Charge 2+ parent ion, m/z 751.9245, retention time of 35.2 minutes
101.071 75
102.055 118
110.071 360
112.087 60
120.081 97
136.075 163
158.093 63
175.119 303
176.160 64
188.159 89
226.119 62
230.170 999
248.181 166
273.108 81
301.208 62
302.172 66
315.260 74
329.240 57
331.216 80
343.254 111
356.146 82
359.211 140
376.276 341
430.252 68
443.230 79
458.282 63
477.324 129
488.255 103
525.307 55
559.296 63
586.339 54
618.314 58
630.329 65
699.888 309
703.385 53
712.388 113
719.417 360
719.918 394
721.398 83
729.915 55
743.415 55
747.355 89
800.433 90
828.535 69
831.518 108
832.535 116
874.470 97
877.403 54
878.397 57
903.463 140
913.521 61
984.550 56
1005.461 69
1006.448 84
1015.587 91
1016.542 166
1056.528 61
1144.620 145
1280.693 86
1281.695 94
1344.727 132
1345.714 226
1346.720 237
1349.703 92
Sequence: (tmt)-EEAATTALAGLAR
Estimated probability: 0.99
Molecular formula: C61[13C]4H112N17[15N]O22
Explained intensity: 31%
From protein: Multimerin-2 (MMRN2, Q9H8L6)
Position in protein: 687-699
Precursor neutral mass: 1501.834 Da
Stretches of unproven order: T5-A7, A9-G10, L11-A12
Explained peaks: 175.12 [y1] | 1015.59 [y11] | 359.21 [b1] | 488.26 [b2] | 559.30 [b3] | 630.33 [b4] | 903.46 [b7] | 1016.54 [b8] | 1144.62 [b10] | 158.09 [y1-NH3] | 331.22 [a1] | 743.42 [prec-NH3++] | 102.06 [imm(E)] | 112.09 [imm(R-NH3)] | 230.17 [intact tag]

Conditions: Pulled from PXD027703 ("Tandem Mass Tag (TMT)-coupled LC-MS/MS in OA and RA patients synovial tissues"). Biological source: Homo sapiens. The sample: run type: fraction series; material: synovial tissue; mixed groups: rheumatoid arthritis pools and osteoarthritis pools; extract: high pH reversed-phase peptide fraction. Digestion: trypsin. Instrument: Q Exactive; fragmentation: HCD.